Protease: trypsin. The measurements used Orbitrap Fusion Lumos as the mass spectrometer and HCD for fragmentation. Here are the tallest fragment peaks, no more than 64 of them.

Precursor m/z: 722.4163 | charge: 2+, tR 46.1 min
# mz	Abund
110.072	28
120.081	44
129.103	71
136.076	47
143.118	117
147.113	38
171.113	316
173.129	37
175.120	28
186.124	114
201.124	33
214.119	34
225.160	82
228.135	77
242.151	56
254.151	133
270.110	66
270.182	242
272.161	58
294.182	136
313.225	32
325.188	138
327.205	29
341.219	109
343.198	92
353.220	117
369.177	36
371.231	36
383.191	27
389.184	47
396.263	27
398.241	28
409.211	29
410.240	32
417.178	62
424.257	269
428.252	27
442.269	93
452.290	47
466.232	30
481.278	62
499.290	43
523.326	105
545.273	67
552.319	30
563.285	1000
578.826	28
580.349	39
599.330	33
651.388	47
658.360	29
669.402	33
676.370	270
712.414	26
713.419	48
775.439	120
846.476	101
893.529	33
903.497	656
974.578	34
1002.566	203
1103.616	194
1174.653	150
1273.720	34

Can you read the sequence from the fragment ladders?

The precursor ion (m/z 722.4163, charge 2+) has a neutral mass of 1442.818 Da.

With water plus a proton (19.018) as the starting point, the y ladder from the C-terminus reads:
y1 147.113: +128.095 = K
y2 294.182: +147.069 = F
y3 409.211: +115.029 = D
y4 466.232: +57.021 = G
y5 563.285: +97.053 = P
y6 676.370: +113.085 = L/I
y7 775.439: +99.069 = V
y8 846.476: +71.037 = A
y9 903.497: +57.021 = G
y10 1002.566: +99.069 = V
y11 1103.616: +101.050 = T
y12 1174.653: +71.037 = A
y13 1273.720: +99.067 = V
Intact peptide (MH+) less the final y ion: 170.11 = a gap (could be A + V, or G + L/I, in either order)

b ladder from the N-terminus, baseline proton = 1.007:
b2 171.113: +170.106 = a gap (could be A + V, or G + L/I, in either order)
b3 270.182: +99.069 = V
b4 341.219: +71.037 = A
b5 442.269: +101.050 = T
b? 669.402: +227.133 = a gap (could be A + R, or L/I + N, or Q + V, in either order)

Together the steps give [gap 170.106]VATVGAVLPGDFK, with each open stretch written as its mass. L = Leu or Ile.

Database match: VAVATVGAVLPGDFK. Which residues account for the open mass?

Gap 170.106 -> VA (170.106)
Whole peptide: calculated 1442.813 Da, measured 1442.818.

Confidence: 99%
Fragment assignments:
immonium F	120.081
y1-18	129.103
a2	143.118
y1	147.113
b2	171.113
internal TV-28	173.129
internal TV	201.124
internal VGA	228.135
internal AVA	242.151
internal VAT-18	254.151
internal PGD	270.110
b3	270.182
internal VAT	272.161
y2	294.182
a4	313.225
internal VGAV	327.205
b4	341.219
internal AVAT	343.198
internal VATV	371.231
internal LPGD	383.191
y3	409.211
internal PGDF	417.178
b5-18	424.257
b5	442.269
y4	466.232
b6-18	523.326
y5-18	545.273
y5	563.285
y12-18^2+	578.826
b7-18	580.349
b8-18	651.388
y6-18	658.360
b8	669.402
y6	676.370
y7	775.439
y8	846.476
y9	903.497
y10	1002.566
y11	1103.616
y12	1174.653
y13	1273.720